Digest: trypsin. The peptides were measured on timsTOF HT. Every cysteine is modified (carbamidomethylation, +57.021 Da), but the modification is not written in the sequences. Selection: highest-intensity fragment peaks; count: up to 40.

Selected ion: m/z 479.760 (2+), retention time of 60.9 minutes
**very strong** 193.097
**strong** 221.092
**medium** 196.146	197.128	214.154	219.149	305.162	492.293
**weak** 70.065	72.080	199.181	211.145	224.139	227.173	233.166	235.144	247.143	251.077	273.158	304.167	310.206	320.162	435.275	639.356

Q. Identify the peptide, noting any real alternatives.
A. GYVFGLFR - 95%

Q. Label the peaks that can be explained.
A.
m/z 72.080: imm V
m/z 193.097: a(2)
m/z 219.149: internal-VF-CO
m/z 221.092: b(2)
m/z 247.143: internal-VF
m/z 304.167: internal-VFG
m/z 305.162: y(2)-NH3
m/z 320.162: b(3)
m/z 435.275: y(3)
m/z 492.293: y(4)
m/z 639.356: y(5)

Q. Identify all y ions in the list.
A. y3, y4 and y5.